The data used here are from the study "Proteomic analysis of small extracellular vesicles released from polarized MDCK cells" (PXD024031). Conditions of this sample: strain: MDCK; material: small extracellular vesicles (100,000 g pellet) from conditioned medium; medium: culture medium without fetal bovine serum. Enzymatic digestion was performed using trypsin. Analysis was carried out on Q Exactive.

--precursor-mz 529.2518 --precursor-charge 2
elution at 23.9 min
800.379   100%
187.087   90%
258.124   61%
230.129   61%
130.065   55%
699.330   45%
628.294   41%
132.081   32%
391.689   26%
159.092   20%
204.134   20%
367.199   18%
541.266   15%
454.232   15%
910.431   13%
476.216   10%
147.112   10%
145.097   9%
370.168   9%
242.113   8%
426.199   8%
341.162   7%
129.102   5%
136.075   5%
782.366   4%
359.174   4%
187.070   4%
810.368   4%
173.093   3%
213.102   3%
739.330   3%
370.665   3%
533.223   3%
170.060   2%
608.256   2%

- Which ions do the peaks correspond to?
  147.112  y1 +K
204.134  y2 +G
367.199  y3 +Y
454.232  y4 +S
541.266  y5 +S
628.294  y6 +S
699.330  y7 +A
800.379  y8 +T
258.124  b2 +AW
359.174  b3 +T
129.102  y1-H2O
782.366  y8-H2O
391.689  y8-H2O²⁺
341.162  b3-H2O
230.129  a2
145.097  int(TA-CO)
173.093  int(TA)
136.075  Imm-Y
159.092  Imm-W

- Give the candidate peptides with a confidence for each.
  AWTASSSYGK, probability 0.99

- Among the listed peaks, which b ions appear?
  b2 and b3.

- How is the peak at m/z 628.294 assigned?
  The signal at m/z 628.294 is annotated y6: the last 6 residues (SSSYGK), charge 1+.

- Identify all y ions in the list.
  y1, y2, y3, y4, y5, y6, y7 and y8.